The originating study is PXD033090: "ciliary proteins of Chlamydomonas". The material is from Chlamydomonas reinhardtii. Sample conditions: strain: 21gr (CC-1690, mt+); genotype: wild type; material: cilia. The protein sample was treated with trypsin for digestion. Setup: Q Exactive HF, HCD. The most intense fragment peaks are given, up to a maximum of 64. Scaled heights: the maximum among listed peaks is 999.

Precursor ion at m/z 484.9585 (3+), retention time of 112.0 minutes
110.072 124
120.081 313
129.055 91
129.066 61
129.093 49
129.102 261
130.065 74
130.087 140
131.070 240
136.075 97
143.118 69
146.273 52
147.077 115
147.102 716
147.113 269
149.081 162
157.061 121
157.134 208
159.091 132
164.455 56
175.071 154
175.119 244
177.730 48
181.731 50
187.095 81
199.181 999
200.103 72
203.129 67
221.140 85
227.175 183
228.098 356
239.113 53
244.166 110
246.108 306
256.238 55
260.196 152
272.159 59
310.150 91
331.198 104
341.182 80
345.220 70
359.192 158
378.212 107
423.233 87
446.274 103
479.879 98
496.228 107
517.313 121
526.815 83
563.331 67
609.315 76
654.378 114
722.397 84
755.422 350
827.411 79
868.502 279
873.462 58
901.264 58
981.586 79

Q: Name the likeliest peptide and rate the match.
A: IISSAILTHAWLK
Probability: 99%

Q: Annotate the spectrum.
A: 199.181 -> a2; 228.098 -> internal SSA-H2O; 755.422 -> y6; 246.108 -> internal SSA; 868.502 -> y7; 147.113 -> y1; 129.102 -> y1-H2O; 227.175 -> b2; 359.192 -> internal ISSA; 260.196 -> y2; 130.087 -> y1-NH3; 159.091 -> imm(W); 110.072 -> imm(H); 517.313 -> y4; 654.378 -> y5; 378.212 -> y6 2+; 496.228 -> internal THAW; 446.274 -> y3; 310.150 -> internal THA; 423.233 -> internal LTHA; 526.815 -> y9 2+; 981.586 -> y8; 272.159 -> internal SAI